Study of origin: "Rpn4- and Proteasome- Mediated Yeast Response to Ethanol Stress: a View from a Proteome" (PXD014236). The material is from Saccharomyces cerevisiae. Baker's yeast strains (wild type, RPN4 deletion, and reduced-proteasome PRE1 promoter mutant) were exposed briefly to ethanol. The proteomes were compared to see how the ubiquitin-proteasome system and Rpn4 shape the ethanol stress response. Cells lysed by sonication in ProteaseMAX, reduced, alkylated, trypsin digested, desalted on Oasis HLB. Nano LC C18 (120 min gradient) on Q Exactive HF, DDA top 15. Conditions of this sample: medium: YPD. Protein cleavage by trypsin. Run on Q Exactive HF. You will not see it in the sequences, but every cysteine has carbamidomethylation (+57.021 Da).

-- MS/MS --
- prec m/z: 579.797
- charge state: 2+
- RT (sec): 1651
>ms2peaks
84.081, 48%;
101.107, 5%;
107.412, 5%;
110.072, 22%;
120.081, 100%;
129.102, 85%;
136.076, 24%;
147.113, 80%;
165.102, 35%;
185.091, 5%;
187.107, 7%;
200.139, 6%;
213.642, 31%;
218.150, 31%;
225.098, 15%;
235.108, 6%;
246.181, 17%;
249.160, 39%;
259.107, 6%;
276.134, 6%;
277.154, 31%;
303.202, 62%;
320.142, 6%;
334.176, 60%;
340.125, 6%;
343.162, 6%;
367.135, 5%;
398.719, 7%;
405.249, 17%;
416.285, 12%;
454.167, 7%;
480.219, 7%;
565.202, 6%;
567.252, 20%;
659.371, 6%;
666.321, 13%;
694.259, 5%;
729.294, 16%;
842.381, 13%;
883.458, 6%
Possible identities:
  FQSHDNLVAK (confidence 99%)
Molecular formula: C51H79N15O16; Monoisotopic mass: 1157.5829 Da; Bond coverage: 7 of 9; Measured neutral mass: 1157.579 Da
Peak assignments: y1 (147.113), y2 (218.150), y6 (659.371), y7++ (398.719), y8 (883.458), b2 (276.134), b6 (729.294), b7 (842.381), y1-H2O (129.102), y2-H2O (200.139), b2-NH3 (259.107), int SHD (340.125), int DNL (343.162), int HDN (367.135), int SHDN (454.167), int HDNL (480.219), Imm-K-NH3 (84.081), Imm-K (101.107), Imm-H (110.072), Imm-F (120.081)